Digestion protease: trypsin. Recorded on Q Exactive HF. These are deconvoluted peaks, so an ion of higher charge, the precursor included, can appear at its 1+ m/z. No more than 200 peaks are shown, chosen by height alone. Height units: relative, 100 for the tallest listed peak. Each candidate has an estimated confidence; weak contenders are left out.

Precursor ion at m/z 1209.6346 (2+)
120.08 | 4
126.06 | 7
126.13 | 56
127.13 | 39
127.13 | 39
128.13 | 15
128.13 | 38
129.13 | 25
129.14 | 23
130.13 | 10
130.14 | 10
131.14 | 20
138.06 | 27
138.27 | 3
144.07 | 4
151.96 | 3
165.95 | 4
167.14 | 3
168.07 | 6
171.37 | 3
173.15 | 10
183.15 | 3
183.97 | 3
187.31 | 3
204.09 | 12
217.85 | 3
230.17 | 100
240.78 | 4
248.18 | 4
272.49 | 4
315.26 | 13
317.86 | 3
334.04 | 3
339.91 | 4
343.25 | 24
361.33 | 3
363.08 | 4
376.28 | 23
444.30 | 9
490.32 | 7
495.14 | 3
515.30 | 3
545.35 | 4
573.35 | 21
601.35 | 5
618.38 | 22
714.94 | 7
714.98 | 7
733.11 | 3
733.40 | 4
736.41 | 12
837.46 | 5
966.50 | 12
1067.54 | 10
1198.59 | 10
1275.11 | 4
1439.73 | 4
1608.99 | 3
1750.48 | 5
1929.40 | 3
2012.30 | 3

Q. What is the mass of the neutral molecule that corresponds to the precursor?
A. 2417.255 Da. Working: subtract the proton mass 1.00728 from the m/z, then multiply by 2.

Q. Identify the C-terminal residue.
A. K (lysine).

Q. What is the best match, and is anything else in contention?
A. [TMT6plex]-LTEYTETMLQVFDQNK[TMT6plex], 99%

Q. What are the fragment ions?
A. [(120.08, "imm. F"), (126.13, "tag reporter"), (127.13, "tag reporter"), (127.13, "tag reporter"), (128.13, "tag reporter"), (128.13, "tag reporter"), (129.13, "tag reporter"), (129.14, "tag reporter"), (130.13, "tag reporter"), (130.14, "tag reporter"), (131.14, "tag reporter"), (230.17, "whole tag"), (315.26, "a1"), (343.25, "b1"), (376.28, "y1"), (444.30, "b2"), (490.32, "y2"), (545.35, "a3"), (573.35, "b3"), (601.35, "y3-NH3"), (618.38, "y3"), (733.40, "y4"), (736.41, "b4"), (837.46, "b5"), (966.50, "b6"), (1067.54, "b7"), (1198.59, "b8"), (1439.73, "b10")]